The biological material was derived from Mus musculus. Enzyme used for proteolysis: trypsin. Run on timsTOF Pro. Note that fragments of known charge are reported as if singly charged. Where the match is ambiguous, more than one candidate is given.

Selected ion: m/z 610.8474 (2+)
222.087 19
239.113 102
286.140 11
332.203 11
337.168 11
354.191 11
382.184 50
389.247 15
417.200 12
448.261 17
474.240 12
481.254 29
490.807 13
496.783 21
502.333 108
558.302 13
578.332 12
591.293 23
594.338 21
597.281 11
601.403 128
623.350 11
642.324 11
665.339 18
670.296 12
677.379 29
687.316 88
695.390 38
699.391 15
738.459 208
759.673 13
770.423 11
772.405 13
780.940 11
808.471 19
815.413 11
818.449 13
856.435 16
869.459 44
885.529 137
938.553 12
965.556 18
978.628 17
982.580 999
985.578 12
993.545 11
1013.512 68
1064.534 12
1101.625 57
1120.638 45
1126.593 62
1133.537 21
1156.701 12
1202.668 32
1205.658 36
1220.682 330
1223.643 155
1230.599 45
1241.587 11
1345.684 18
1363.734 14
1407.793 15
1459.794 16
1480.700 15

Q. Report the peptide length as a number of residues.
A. Residues: 10.

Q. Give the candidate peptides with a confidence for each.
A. THPFHVITLR [secure]

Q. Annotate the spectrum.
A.
* 239.113 = b2
* 382.184 = int. HPF
* 389.247 = y3
* 481.254 = int. PFHV
* 502.333 = y4
* 594.338 = int. PFHVI
* 601.403 = y5
* 695.390 = int. PFHVIT
* 738.459 = y6
* 885.529 = y7
* 965.556 = y8-NH3
* 982.580 = y8
* 1101.625 = y9-H2O
* 1220.682 = parent

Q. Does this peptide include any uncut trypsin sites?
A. There are none.